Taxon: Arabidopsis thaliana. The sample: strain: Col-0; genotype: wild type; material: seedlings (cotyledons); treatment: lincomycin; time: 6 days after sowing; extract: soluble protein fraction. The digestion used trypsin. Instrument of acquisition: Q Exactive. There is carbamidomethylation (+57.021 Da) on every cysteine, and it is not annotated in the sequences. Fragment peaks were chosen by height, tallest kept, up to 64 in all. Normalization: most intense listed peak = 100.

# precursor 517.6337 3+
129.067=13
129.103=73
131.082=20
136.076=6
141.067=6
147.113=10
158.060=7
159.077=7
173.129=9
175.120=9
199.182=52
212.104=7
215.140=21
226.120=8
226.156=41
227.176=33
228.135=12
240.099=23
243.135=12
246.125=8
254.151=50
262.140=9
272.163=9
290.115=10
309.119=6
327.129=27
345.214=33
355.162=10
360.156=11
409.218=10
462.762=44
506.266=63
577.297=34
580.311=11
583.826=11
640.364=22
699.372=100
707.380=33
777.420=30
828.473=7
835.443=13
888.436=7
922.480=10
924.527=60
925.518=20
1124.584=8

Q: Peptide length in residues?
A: Length: 14 residues.

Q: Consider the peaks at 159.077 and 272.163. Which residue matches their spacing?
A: The observed gap, 113.086, agrees with the residue mass of leucine or isoleucine (L/I), 113.084.

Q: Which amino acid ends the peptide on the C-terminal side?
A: Lysine, written K.

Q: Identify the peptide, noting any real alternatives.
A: GTLLIEPKPQEPTK
ID confidence: 99%
Other contenders: none close

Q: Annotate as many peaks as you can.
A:
129.103: y1-H2O
131.082: a2
141.067: b2-H2O
147.113: y1
159.077: b2
254.151: b3-H2O
272.163: b3
345.214: y3
355.162: int(PQE)
462.762: y8 2+
580.311: int(PKPQE)
583.826: y10 2+
640.364: y11 2+
699.372: y6